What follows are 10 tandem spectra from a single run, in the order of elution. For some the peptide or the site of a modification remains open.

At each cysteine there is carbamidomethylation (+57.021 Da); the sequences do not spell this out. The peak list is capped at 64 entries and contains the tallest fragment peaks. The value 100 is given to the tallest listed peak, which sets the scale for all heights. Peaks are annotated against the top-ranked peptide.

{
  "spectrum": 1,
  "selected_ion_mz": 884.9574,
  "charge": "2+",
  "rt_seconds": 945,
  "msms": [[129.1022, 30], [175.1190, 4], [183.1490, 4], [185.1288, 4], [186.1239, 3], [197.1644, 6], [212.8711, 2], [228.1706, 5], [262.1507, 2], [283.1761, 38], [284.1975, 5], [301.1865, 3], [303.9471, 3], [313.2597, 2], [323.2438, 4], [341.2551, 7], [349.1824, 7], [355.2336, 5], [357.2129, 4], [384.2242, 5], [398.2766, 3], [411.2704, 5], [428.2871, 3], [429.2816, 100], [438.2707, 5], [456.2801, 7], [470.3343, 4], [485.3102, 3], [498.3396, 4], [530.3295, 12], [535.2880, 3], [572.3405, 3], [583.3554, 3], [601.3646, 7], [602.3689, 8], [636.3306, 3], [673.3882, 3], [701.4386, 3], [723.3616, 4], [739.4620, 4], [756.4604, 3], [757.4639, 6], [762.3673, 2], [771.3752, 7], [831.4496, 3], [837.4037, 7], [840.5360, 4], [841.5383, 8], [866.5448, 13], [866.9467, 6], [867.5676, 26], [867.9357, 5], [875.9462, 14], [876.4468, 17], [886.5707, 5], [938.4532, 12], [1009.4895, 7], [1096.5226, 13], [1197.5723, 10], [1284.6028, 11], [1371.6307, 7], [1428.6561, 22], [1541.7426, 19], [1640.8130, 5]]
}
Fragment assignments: {"1428.6561": "y15+", "1541.7426": "y16+", "876.4468": "precursor-NH3++", "875.9462": "precursor-H2O++", "1096.5226": "y11+", "938.4532": "y9+", "1284.6028": "y13+", "1197.5723": "y12+", "349.1824": "y3+", "1371.6307": "y14+", "1009.4895": "y10+", "771.3752": "y16++", "837.4037": "y8+", "341.2551": "b3+", "228.1706": "b2+", "1640.8130": "y17+", "357.2129": "int. VLGS", "723.3616": "y7+", "323.2438": "b3-H2O+", "175.1190": "y1+", "485.3102": "b5+", "673.3882": "b7+", "636.3306": "y6+", "572.3405": "b6+", "535.2880": "y5+", "831.4496": "b9+", "398.2766": "b4+", "313.2597": "a3+", "262.1507": "y2+", "762.3673": "y16-H2O++"}
Assignment: KVLGSSTSATNSTSVSSR
Confidence in the match: confident, 99%

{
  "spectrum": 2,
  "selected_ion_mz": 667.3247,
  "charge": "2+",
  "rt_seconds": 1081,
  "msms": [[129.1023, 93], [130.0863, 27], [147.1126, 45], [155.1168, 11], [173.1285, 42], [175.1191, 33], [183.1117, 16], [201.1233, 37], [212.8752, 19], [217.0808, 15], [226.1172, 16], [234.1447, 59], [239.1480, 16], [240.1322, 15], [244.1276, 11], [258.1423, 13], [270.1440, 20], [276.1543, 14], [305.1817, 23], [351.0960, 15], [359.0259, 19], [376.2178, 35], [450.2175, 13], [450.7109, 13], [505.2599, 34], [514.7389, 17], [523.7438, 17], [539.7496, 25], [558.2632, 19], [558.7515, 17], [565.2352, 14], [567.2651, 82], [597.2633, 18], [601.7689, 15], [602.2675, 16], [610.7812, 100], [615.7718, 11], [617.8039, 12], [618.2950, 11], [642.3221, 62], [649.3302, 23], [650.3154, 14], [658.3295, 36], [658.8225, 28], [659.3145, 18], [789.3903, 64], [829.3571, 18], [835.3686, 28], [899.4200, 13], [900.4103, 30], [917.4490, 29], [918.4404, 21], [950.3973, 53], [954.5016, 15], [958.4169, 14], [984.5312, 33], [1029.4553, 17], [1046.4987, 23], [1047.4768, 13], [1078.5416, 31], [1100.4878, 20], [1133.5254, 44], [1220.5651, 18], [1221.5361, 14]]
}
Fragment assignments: {"610.7812": "y11++", "129.1023": "y1-H2O+", "567.2651": "y10++", "789.3903": "y7+", "642.3221": "y6+", "234.1447": "y2+", "147.1126": "y1+", "1133.5254": "y10+", "173.1285": "a2+", "201.1233": "b2+", "658.3295": "precursor-H2O++", "376.2178": "y4+", "505.2599": "y5+", "900.4103": "y8-NH3+", "917.4490": "y8+", "130.0863": "y1-NH3+", "1046.4987": "y9+", "305.1817": "y3+", "270.1440": "b3-H2O+", "1100.4878": "b10+", "558.2632": "y10-H2O++", "1220.5651": "y11+", "1029.4553": "b9+", "523.7438": "y9++", "558.7515": "y10-NH3++", "514.7389": "y9-H2O++", "602.2675": "y11-NH3++", "183.1117": "b2-H2O+", "601.7689": "y11-H2O++", "217.0808": "int. SE", "958.4169": "b8+", "450.7109": "y8-NH3++", "450.2175": "y8-H2O++", "899.4200": "y8-H2O+"}
Assignment: LSSEQFHEAASK
Confidence in the match: confident, 99%

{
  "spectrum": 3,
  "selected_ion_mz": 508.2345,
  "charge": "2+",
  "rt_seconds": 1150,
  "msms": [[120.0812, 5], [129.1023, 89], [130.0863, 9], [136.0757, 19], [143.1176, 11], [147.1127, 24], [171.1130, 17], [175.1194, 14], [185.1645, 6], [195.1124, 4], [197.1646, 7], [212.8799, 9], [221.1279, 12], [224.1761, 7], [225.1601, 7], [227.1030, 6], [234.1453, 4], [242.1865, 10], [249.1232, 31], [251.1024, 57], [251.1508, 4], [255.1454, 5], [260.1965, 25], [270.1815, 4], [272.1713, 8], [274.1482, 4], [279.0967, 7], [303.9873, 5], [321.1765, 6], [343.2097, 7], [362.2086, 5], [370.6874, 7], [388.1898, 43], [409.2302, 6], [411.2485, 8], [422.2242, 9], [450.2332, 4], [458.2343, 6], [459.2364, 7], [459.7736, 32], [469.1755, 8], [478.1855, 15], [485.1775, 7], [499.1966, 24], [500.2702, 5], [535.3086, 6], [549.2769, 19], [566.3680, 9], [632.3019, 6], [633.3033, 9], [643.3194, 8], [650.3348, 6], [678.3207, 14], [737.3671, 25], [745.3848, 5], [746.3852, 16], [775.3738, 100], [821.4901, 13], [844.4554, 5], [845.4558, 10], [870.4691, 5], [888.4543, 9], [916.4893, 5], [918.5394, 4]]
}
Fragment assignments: {"129.1023": "y1-H2O+", "251.1024": "a2+", "737.3671": "y7+", "147.1127": "y1+", "136.0757": "immonium Y", "633.3033": "y6-NH3+", "130.0863": "y1-NH3+", "422.2242": "y4+", "279.0967": "b2+", "535.3086": "y5+", "321.1765": "y3+", "650.3348": "y6+", "234.1453": "y2+"}
Assignment: DYSDITSSK
Confidence in the match: confident, 99%
Probably co-isolated: VAVLENQNK [z=2] - b2+ 171.1130, b3+ 270.1815, y5+ 632.3019, y6+ 745.3848, y7+ 844.4554

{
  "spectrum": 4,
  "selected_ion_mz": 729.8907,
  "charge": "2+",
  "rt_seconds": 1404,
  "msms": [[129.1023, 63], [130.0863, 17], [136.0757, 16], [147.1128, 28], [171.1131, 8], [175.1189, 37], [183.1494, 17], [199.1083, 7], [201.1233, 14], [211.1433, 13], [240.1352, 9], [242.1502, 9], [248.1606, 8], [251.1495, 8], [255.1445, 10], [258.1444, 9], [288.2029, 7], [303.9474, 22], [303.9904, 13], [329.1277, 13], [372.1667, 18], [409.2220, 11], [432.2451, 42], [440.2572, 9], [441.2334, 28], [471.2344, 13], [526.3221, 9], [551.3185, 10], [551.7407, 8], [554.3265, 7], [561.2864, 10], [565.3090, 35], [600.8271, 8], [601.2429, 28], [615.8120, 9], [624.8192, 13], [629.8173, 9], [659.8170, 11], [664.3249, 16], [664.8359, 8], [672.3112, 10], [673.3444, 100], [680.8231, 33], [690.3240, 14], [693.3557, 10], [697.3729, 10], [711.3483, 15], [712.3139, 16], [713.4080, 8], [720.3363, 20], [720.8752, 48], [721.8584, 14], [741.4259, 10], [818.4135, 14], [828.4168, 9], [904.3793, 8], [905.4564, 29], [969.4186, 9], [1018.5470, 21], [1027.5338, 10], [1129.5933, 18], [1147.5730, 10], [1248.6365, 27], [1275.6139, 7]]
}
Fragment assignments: {"673.3444": "y12++", "129.1023": "y1-H2O+", "720.8752": "precursor-H2O++", "432.2451": "y4+", "905.4564": "y8+", "147.1128": "y1+", "441.2334": "b4+", "1248.6365": "y11+", "1018.5470": "y9+", "183.1494": "a2+", "130.0863": "y1-NH3+", "818.4135": "y7+", "201.1233": "int. LS", "690.3240": "y6+", "624.8192": "y11++", "211.1433": "b2+", "561.2864": "y5+", "672.3112": "y6-H2O+", "1027.5338": "b9+", "1147.5730": "y10+", "615.8120": "y11-H2O++", "526.3221": "a5+", "258.1444": "int. KE", "240.1352": "int. KE-H2O", "248.1606": "y2+", "171.1131": "int. PT-CO", "664.8359": "y12-NH3++", "554.3265": "b5+", "199.1083": "int. PT"}
Assignment: LPTELSKEEPSTK
Confidence in the match: confident, 99%

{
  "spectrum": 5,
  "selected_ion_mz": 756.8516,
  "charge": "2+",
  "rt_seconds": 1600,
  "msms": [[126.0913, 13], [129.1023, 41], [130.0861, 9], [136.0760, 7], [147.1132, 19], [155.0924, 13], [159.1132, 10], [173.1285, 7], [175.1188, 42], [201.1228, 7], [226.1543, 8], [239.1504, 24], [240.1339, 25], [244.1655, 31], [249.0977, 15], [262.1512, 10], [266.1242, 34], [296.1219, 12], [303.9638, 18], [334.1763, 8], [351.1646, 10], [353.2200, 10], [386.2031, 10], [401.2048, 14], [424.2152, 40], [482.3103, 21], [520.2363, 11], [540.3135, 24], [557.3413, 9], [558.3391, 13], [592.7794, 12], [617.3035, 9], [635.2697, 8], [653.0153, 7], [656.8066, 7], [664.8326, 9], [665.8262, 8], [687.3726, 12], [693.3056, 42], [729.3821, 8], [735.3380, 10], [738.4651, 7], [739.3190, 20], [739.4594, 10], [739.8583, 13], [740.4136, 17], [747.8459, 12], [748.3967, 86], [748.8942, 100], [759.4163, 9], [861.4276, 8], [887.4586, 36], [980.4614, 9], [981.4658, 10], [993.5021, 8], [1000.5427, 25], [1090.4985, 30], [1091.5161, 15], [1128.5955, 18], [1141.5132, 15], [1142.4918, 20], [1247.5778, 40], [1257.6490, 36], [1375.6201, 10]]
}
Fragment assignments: {"175.1188": "y1+", "1247.5778": "y11+", "266.1242": "b2+", "249.0977": "b2-NH3+", "747.8459": "precursor-H2O++", "520.2363": "y4+", "262.1512": "y2+", "1375.6201": "y12+", "635.2697": "y5+", "861.4276": "y7+"}
Assignment: HQGAEELLDEESR
Confidence in the match: confident, 99%
Probably co-isolated: QKEQLEAEAQALR [z=2] - b3+ 386.2031, y5+ 558.3391, y8+ 887.4586, y9+ 1000.5427, y10+ 1128.5955, y11+ 1257.6490

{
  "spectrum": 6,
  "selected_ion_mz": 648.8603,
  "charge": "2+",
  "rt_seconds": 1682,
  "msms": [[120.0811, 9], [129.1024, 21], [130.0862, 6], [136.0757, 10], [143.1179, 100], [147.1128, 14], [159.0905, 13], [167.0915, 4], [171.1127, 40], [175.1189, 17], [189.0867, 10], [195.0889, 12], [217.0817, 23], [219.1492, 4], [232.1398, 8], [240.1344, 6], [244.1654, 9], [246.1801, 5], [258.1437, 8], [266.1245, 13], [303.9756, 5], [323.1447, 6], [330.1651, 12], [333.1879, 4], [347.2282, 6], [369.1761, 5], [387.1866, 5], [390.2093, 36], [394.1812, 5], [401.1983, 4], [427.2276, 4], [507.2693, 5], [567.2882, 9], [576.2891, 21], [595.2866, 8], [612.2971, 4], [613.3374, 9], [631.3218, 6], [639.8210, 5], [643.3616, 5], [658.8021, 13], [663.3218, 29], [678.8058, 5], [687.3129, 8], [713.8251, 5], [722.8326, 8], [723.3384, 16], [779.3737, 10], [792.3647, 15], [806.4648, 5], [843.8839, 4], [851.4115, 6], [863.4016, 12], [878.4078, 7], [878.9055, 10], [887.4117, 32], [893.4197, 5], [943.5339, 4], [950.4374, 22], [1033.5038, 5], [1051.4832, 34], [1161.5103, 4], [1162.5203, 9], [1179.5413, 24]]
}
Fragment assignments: {"129.1024": "y1-H2O+", "147.1128": "y1+", "120.0811": "immonium F", "567.2882": "b12-NH3++", "613.3374": "y12++", "130.0862": "y1-NH3+", "851.4115": "b9+", "347.2282": "y3+", "806.4648": "y8+", "246.1801": "y2+", "943.5339": "y9+"}
Assignment: APGQHGGFVVTVK
Confidence in the match: probable, 90%

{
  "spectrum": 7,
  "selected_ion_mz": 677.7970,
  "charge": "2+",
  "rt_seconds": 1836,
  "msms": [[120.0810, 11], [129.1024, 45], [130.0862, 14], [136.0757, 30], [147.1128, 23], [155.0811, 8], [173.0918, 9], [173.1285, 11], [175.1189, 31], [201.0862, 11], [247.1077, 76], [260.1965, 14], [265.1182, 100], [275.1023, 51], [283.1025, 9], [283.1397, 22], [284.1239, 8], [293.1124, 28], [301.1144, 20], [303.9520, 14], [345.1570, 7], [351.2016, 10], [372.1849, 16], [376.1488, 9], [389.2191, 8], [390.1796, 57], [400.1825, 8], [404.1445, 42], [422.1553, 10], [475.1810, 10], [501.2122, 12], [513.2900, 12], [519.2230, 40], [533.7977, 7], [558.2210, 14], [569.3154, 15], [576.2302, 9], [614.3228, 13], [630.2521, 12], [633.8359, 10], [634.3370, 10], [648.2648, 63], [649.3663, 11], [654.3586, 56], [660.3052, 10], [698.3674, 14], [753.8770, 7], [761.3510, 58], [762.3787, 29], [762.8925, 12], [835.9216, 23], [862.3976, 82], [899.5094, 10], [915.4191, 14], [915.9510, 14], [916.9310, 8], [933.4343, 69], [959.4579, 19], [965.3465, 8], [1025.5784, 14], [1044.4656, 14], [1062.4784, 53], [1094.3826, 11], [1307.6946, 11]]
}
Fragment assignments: {"265.1182": "a2+", "933.4343": "y7+", "1062.4784": "y8+", "275.1023": "b2-H2O+", "129.1024": "y1-H2O+", "404.1445": "b3-H2O+", "136.0757": "immonium Y", "293.1124": "b2+", "147.1128": "y1+", "130.0862": "y1-NH3+", "1044.4656": "y8-H2O+", "915.4191": "y7-H2O+", "422.1553": "b3+"}
Assignment: EYEDQEEERK
Confidence in the match: likely, 70%

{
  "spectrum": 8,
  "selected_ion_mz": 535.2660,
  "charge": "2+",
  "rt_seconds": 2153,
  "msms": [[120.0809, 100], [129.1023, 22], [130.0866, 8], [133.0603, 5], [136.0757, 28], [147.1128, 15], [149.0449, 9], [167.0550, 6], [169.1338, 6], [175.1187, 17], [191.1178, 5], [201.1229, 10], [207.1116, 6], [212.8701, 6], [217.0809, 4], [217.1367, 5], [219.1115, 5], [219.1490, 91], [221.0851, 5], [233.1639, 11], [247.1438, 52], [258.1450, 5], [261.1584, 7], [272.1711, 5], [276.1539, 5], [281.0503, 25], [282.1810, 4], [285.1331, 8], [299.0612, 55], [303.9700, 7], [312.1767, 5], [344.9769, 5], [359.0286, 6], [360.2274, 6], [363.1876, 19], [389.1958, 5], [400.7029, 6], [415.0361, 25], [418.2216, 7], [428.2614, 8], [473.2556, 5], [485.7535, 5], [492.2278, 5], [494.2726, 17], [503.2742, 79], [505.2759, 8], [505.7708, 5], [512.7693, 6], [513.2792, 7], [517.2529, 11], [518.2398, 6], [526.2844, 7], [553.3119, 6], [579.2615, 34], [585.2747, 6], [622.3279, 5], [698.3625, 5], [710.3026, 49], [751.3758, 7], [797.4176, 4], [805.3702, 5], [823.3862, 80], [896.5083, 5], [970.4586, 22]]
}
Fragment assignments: {"120.0809": "immonium F", "219.1490": "a2+", "823.3862": "y7+", "247.1438": "b2+", "710.3026": "y6+", "579.2615": "y5+", "970.4586": "y8+", "129.1023": "y1-H2O+", "363.1876": "y3+", "147.1128": "y1+", "233.1639": "int. FL-CO", "130.0866": "y1-NH3+", "261.1584": "int. FL", "360.2274": "b3+", "492.2278": "y4+", "473.2556": "b4-H2O+", "805.3702": "y7-H2O+", "258.1450": "y2-H2O+", "276.1539": "y2+", "217.0809": "int. SE"}
Assignment: VFLMSESEK
Confidence in the match: confident, 99%

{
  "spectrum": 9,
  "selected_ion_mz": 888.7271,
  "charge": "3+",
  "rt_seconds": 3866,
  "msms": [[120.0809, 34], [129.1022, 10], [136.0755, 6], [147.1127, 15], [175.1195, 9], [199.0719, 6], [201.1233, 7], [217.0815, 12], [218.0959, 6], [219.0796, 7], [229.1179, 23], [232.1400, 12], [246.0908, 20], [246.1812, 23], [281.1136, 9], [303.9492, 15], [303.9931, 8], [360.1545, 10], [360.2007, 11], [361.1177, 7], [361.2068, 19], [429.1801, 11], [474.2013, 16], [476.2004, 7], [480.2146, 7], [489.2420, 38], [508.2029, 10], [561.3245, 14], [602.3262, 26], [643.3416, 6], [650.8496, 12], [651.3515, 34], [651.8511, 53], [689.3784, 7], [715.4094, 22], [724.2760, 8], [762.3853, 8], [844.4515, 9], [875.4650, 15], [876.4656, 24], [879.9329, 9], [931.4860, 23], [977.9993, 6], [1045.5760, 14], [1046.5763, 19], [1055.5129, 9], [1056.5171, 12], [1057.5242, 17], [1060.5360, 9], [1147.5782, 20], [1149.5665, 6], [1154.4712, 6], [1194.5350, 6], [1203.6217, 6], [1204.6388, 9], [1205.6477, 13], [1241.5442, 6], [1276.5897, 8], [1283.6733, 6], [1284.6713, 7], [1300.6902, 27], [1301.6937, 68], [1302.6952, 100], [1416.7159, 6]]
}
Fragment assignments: {"489.2420": "y4+", "120.0809": "immonium F", "602.3262": "y5+", "931.4860": "y8+", "715.4094": "y6+", "1147.5782": "y10+", "217.0815": "b2+", "232.1400": "y2+", "360.2007": "y3+", "508.2029": "b5+", "175.1195": "y1+", "1060.5360": "y9+", "844.4515": "y7+", "724.2760": "b7+", "1276.5897": "y11+", "1154.4712": "b11+", "199.0719": "b2-H2O+"}
Assignment: SESGFTDPEGFSFESESELIEQGR
Confidence in the match: confident, 99%

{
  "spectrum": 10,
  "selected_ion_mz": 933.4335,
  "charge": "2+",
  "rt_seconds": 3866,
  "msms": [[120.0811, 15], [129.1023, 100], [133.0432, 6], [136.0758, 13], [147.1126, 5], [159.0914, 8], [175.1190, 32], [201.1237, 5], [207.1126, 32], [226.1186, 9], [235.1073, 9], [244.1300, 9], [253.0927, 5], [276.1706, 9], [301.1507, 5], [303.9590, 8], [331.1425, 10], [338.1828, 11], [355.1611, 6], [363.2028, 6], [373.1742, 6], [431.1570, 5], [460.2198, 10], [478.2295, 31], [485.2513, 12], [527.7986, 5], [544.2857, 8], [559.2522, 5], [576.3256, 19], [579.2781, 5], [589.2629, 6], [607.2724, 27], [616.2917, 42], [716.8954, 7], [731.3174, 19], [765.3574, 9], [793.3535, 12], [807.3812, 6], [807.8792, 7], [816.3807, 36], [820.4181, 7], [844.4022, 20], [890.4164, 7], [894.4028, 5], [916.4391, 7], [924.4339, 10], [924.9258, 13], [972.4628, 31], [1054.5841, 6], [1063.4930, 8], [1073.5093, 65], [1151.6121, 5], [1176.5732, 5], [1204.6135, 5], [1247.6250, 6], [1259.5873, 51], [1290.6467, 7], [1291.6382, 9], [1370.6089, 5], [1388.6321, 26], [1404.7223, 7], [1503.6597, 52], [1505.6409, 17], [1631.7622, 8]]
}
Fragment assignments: {"1073.5093": "y8+", "1503.6597": "y11+", "1259.5873": "y9+", "616.2917": "y4+", "816.3807": "y12++", "175.1190": "y1+", "207.1126": "a2+", "478.2295": "b4+", "972.4628": "y7+", "607.2724": "b5+", "1388.6321": "y10+", "844.4022": "y6+", "731.3174": "y5+", "120.0811": "immonium F", "924.9258": "precursor-NH3++", "136.0758": "immonium Y", "485.2513": "y3+", "793.3535": "b6+", "338.1828": "y2+", "460.2198": "b4-H2O+", "924.4339": "precursor-H2O++", "765.3574": "a6+", "235.1073": "b2+", "244.1300": "int. KD", "276.1706": "int. FK", "1631.7622": "y12+", "159.0914": "immonium W", "807.8792": "y12-H2O++ iso1", "589.2629": "b5-H2O+", "373.1742": "int. KDE", "355.1611": "int. KDE-H2O", "807.3812": "y12-H2O++", "363.2028": "b3+", "894.4028": "b7+", "559.2522": "int. KDEW", "1370.6089": "y10-H2O+", "579.2781": "a5+", "431.1570": "int. DEW"}
Assignment: SFKDEWTQLDMFYR
Confidence in the match: confident, 99%

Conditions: Species of origin: Homo sapiens. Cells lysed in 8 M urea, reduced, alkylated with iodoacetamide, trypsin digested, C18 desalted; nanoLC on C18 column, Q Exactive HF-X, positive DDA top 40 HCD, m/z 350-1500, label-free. Sample conditions: run type: blank. Proteolysis was carried out with trypsin. Fragmentation used: HCD.